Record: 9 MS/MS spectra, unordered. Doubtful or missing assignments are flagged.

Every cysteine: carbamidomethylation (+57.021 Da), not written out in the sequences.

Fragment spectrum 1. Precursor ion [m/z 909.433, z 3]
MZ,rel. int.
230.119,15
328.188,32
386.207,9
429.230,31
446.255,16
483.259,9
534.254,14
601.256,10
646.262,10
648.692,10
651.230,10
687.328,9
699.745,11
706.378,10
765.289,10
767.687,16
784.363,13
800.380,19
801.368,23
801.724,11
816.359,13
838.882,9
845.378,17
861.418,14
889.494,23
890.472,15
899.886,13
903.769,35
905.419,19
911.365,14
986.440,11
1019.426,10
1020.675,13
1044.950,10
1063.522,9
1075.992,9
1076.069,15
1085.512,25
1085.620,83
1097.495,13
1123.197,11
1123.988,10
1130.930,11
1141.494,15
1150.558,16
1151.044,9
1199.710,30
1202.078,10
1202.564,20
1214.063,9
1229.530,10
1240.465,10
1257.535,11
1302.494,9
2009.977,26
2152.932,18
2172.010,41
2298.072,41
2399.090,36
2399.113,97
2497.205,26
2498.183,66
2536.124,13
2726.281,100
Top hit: DIVTQCQSCCEFLPVPHVGINPR
Probability correct: 90%
Labelled peaks:
m/z 328.19: b3+
m/z 386.21: y3+
m/z 429.23: b4+
m/z 800.38: y20+++
m/z 845.38: b7+
m/z 889.49: y8+
m/z 903.77: prec-NH3+++
m/z 1085.51: y18++
m/z 1085.62: y10+
m/z 2009.98: y17+
m/z 2152.93: b18-H2O+
m/z 2298.07: y19+
m/z 2399.11: y20+
m/z 2498.18: y21+
m/z 2726.28: prec+

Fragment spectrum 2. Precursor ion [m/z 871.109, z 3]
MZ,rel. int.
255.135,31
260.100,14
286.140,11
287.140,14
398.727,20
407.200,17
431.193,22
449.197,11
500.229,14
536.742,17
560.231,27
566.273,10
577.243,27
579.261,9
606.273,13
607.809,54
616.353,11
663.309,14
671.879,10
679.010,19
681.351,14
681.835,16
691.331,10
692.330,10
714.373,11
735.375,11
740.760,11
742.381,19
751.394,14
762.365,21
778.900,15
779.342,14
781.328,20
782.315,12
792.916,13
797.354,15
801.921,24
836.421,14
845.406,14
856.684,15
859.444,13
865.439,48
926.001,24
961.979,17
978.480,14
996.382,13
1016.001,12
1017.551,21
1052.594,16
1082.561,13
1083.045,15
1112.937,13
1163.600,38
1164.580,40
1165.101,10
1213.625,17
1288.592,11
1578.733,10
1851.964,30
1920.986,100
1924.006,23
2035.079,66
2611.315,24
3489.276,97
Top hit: EGVYELATFQMKPGGPALWGNAFK
Probability correct: 90%
Labelled peaks:
m/z 286.14: b3+
m/z 431.19: b4-H2O+
m/z 449.20: b4+
m/z 560.23: b5-H2O+
m/z 607.81: y12++
m/z 671.88: y13++
m/z 691.33: b6+
m/z 762.37: b7+
m/z 792.92: y15-NH3++
m/z 845.41: b8-H2O+
m/z 865.44: prec-NH3+++
m/z 1017.55: y19++
m/z 1163.60: y21++
m/z 1920.99: y18+
m/z 2611.32: prec+

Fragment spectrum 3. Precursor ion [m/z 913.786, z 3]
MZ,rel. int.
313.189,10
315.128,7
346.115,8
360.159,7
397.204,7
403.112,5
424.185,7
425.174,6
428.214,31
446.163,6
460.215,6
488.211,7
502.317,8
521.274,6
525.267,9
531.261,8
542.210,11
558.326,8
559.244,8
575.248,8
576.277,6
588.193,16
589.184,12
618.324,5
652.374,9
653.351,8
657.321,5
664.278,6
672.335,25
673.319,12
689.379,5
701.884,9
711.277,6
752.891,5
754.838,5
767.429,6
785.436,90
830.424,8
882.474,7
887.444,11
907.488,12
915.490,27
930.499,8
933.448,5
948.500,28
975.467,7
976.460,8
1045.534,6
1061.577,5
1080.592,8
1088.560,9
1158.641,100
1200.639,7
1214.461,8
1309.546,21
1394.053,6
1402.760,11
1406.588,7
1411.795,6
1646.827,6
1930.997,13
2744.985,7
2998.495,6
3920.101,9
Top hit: QMCNAFYNANILVLISGCHTSVVK
Probability correct: 60%
Alternatives: none of these (prob. 40%)
Labelled peaks:
m/z 403.11: b3-NH3+
m/z 588.19: b5-NH3+
m/z 652.37: y6-H2O+
m/z 653.35: y6-NH3+
m/z 830.42: y7+
m/z 887.44: y8+
m/z 1200.64: y11+
m/z 1214.46: b10+
m/z 1309.55: b11-H2O+

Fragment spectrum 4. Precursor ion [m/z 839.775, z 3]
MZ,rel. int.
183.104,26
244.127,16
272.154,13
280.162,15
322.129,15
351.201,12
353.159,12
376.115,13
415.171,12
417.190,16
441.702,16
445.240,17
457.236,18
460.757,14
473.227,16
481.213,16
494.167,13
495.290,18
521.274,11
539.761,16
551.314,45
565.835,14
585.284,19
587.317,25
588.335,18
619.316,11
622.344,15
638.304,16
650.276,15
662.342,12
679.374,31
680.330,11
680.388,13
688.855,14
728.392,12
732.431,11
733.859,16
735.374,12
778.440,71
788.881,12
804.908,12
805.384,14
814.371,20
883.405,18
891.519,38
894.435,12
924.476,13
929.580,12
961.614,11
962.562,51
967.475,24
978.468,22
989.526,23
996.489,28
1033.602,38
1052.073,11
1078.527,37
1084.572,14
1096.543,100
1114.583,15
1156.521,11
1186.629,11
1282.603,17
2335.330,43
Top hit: AIMLSHDNITWTTAAIVQSLGFK
Probability correct: 90%
Labelled peaks:
m/z 244.13: int. TAA
m/z 351.20: y3+
m/z 441.70: b8++
m/z 539.76: b10-H2O++
m/z 551.31: y5+
m/z 662.34: y6-NH3+
m/z 679.37: y6+
m/z 733.86: b13-H2O++
m/z 778.44: y7+
m/z 805.38: b15-NH3++
m/z 891.52: y8+
m/z 924.48: y17-NH3++
m/z 962.56: y9+
m/z 978.47: b9-NH3+
m/z 1033.60: y10+
m/z 1078.53: b10-H2O+
m/z 1096.54: b10+
m/z 1282.60: b11+

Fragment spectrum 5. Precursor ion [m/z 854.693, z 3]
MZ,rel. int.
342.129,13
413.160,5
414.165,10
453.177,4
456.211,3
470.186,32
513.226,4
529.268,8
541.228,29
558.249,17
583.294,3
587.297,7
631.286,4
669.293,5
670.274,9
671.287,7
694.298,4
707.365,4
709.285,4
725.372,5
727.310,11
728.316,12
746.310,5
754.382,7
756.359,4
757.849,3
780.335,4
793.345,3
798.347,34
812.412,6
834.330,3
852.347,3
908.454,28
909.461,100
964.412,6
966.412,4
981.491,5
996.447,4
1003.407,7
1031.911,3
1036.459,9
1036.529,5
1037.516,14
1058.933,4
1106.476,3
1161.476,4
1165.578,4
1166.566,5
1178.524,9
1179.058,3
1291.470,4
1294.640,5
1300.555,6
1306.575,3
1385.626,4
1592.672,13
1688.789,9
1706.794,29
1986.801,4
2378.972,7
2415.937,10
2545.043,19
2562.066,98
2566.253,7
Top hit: PSGTSQCEDGSAGGFQHLDMHSEK
Probability correct: 90%
Labelled peaks:
m/z 541.23: b6-NH3+
m/z 558.25: b6+
m/z 631.29: y5+
m/z 728.32: y6-H2O+
m/z 746.31: y6+
m/z 852.35: b17++
m/z 966.41: b19++
m/z 996.45: y8+
m/z 1031.91: b20++
m/z 1291.47: b14+
m/z 1385.63: y12+
m/z 1986.80: y18-H2O+
m/z 2415.94: b23+
m/z 2562.07: prec+

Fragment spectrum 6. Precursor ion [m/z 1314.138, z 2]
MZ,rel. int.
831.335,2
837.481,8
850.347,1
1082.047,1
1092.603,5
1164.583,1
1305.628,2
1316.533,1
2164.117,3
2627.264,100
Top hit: WDYPEGTPSGGSSTLPSAPPPASAGLK
Probability correct: 60%
Alternatives: none of these (prob. 40%)
Labelled peaks:
m/z 831.34: b7-H2O+
m/z 837.48: y9+
m/z 1082.05: y24++
m/z 1092.60: y12+
m/z 1305.63: prec-NH3++
m/z 2627.26: prec+

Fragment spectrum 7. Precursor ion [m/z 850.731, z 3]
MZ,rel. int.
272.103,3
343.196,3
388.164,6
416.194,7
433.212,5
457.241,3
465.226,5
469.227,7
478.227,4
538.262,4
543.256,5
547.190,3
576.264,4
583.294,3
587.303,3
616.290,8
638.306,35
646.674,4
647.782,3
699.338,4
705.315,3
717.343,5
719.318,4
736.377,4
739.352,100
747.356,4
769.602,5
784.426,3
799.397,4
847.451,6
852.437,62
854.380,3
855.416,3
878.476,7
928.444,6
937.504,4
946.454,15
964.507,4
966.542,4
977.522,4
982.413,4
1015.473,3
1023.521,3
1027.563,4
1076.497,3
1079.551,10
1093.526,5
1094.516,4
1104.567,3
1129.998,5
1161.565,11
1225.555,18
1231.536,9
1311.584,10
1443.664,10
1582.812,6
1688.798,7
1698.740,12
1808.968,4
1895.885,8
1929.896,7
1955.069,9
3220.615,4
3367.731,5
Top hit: FPEELTQTFMSCNLITGMFQR
Probability correct: 90%
Labelled peaks:
m/z 343.20: int. LTQ
m/z 388.16: int. CNL
m/z 433.21: y3-NH3+
m/z 469.23: int. PEEL
m/z 478.23: int. TQTF
m/z 616.29: b5+
m/z 638.31: y5+
m/z 699.34: b6-H2O+
m/z 717.34: b6+
m/z 739.35: y6+
m/z 852.44: y7+
m/z 928.44: b8-H2O+
m/z 946.45: b8+
m/z 1015.47: y17-H2O++
m/z 1076.50: b9-NH3+
m/z 1079.55: y9+
m/z 1093.53: b9+
m/z 1311.58: b11+
m/z 1698.74: b14+

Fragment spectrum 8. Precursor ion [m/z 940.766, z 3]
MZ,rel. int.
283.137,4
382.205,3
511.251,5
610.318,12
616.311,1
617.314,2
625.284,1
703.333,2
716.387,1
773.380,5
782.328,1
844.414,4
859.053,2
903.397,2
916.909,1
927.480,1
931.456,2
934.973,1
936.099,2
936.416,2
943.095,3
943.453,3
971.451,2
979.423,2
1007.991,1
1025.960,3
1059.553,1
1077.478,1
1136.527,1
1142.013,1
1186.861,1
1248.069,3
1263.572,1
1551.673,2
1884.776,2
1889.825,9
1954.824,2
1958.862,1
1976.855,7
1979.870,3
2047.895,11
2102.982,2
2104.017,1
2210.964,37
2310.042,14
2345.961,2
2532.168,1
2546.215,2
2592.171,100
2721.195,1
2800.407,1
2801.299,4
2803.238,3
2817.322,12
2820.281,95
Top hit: LDPGQVYASGPNAWDTAVHDASEEYK
Probability correct: 90%
Labelled peaks:
m/z 283.14: int. PGQ
m/z 382.21: int. PGQV
m/z 511.25: b5+
m/z 610.32: b6+
m/z 616.31: int. PGQVYA
m/z 625.28: y11++
m/z 773.38: b7+
m/z 844.41: b8+
m/z 916.91: y16++
m/z 931.46: b9+
m/z 936.42: y17-H2O++
m/z 971.45: b10-NH3+
m/z 1077.48: y9+
m/z 1248.07: y23++
m/z 1889.83: y17+
m/z 1958.86: y18-H2O+
m/z 1976.86: y18+
m/z 2047.90: y19+
m/z 2210.96: y20+
m/z 2310.04: y21+
m/z 2592.17: y24+
m/z 2820.28: prec+

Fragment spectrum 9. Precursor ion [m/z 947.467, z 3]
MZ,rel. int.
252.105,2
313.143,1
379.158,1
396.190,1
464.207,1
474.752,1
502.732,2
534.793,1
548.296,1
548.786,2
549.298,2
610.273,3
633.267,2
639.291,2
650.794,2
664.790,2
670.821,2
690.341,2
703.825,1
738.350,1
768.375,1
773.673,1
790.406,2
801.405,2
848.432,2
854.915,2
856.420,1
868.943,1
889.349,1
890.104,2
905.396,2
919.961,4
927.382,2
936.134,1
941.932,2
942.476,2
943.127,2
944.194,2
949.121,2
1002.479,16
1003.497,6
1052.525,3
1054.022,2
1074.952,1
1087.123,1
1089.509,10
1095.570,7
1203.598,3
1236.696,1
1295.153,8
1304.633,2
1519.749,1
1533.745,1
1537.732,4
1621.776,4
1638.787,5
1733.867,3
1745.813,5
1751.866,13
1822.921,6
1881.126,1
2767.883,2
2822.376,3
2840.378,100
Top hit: HNPNFKPLFPDETTLSPSQTEDVAR
Probability correct: 90%
Labelled peaks:
m/z 252.11: b2+
m/z 474.75: b8++
m/z 548.30: b9++
m/z 610.27: b5+
m/z 690.34: y6+
m/z 919.96: b16++
m/z 1002.48: y9+
m/z 1003.50: y18++
m/z 1089.51: y10+
m/z 1095.57: b9+
m/z 1295.15: y23++
m/z 1519.75: b13-H2O+
m/z 1533.75: y14+
m/z 1537.73: b13+
m/z 1621.78: b14-NH3+
m/z 1638.79: b14+
m/z 1733.87: b15-H2O+
m/z 1745.81: y16+
m/z 1751.87: b15+
m/z 2840.38: prec+

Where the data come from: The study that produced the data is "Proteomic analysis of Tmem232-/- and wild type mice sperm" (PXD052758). The sample was taken from Mus musculus. Peptides were produced with trypsin as the protease. Instrument used: timsTOF Pro. Fragment peaks have been charge-reduced to 1+ wherever their charge could be determined.